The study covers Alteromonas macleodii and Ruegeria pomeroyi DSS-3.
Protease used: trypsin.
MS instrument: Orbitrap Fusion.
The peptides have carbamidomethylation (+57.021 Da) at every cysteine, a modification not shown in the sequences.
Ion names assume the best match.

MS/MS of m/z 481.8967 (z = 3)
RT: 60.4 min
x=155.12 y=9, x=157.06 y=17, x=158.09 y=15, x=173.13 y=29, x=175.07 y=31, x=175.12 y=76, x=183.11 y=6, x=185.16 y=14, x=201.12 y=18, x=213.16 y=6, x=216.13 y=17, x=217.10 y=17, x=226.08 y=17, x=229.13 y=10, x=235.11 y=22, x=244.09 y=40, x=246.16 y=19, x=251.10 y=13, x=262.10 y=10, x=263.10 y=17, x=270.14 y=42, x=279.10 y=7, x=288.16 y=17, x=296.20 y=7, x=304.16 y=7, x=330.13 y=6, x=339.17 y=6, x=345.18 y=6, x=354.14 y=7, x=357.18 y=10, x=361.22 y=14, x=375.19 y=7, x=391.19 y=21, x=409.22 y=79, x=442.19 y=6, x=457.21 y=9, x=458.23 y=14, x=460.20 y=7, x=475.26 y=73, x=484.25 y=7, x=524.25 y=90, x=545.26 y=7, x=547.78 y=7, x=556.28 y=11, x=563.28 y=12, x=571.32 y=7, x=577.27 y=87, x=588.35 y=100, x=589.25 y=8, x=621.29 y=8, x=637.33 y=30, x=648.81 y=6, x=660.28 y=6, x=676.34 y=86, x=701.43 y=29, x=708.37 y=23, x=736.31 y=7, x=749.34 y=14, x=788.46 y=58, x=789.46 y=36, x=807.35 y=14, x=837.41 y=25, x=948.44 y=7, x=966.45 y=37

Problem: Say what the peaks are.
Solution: 524.25 y4 | 409.22 y3 | 175.12 y1 | 966.45 y8 | 637.33 y5 | 837.41 y7 | 708.37 y6 | 235.11 a2 | 246.16 y2 | 263.10 b2 | 158.09 y1-NH3 | 807.35 b7 | 229.13 y2-NH3 | 736.31 b6 | 460.20 int. DSKE | 948.44 y8-H2O | 547.78 y9++ | 345.18 int. SKE | 330.13 int. EEA | 648.81 y11++

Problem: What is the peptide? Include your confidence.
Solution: FDSKEEALDYAR - confident
Probable co-eluting peptide: SSIVWSER (2+, m/z 482.25): 175.07 b2 | 288.16 b3 | 304.16 y2 | 391.19 y3 | 577.27 y4 | 676.34 y5